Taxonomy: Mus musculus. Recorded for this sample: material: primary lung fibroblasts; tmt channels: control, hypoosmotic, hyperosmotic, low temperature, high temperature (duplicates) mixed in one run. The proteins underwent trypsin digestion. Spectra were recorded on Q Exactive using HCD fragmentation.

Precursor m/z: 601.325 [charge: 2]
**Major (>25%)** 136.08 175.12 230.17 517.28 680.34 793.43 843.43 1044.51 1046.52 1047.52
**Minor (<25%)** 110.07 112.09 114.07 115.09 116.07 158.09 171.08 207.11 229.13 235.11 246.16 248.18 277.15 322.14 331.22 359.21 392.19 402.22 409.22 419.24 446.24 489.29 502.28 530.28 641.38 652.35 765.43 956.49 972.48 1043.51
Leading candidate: [TMT6plex]-ESAYLYAR
Posterior probability: 99%
Molecular formula: C52[13C]4H85N12[15N]O16
Bonds covered: 7 of 7
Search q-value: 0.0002
From protein: Mimecan (Ogn, Q62000)
Protein's organism: Mus musculus
Neutral mass: 1200.635 Da
Stretches of unproven order: none
Peak assignments:
immonium R-NH3	112.09
immonium Y	136.08
y1-NH3	158.09
y1	175.12
internal-AY-CO	207.11
y2-NH3	229.13
tag ion	230.17
internal-AY	235.11
y2	246.16
internal-YL	277.15
internal-SAY	322.14
a1	331.22
b1	359.21
y3-NH3	392.19
y3	409.22
b2	446.24
a3	489.29
b3	517.28
a4	652.35
b4	680.34
a5	765.43
b5	793.43
y7	843.43
b6	956.49